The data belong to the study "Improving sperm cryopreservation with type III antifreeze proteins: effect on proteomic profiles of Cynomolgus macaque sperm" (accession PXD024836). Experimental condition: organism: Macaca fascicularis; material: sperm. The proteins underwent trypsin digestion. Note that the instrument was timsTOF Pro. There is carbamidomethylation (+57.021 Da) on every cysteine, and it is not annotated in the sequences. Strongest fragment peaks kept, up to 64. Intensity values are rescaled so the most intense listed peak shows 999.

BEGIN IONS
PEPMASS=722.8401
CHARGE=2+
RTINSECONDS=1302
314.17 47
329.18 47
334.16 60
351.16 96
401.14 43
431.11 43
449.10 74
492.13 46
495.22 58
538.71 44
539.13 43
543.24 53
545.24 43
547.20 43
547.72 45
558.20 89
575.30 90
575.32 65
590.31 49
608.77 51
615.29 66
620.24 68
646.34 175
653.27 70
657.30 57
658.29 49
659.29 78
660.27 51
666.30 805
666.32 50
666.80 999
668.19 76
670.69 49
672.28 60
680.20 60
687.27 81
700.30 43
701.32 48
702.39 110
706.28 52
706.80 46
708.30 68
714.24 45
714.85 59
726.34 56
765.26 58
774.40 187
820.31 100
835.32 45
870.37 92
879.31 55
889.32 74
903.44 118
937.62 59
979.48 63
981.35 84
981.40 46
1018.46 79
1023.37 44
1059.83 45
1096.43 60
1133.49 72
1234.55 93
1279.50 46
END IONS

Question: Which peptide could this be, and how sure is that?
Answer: IPTDDEQATGLER 99%

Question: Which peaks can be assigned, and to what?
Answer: internal PTDDE (558.20) | y5 (575.32) | y11-H2O++ (608.77) | y6 (646.34) | b6-H2O (653.27) | y12-H2O++ (657.30) | y12++ (666.30) | y12++ iso1 (666.80) | y7 (774.40) | b8 (870.37) | y8 (903.44) | y9 (1018.46) | y10 (1133.49) | y11 (1234.55)

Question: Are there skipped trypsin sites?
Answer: No missed cleavages.

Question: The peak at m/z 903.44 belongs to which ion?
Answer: The ion y8 accounts for m/z 903.44: the last 8 residues (EQATGLER), charge 1+.

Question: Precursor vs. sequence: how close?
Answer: A theoretical m/z of 722.8494 puts the error at -12.8 ppm.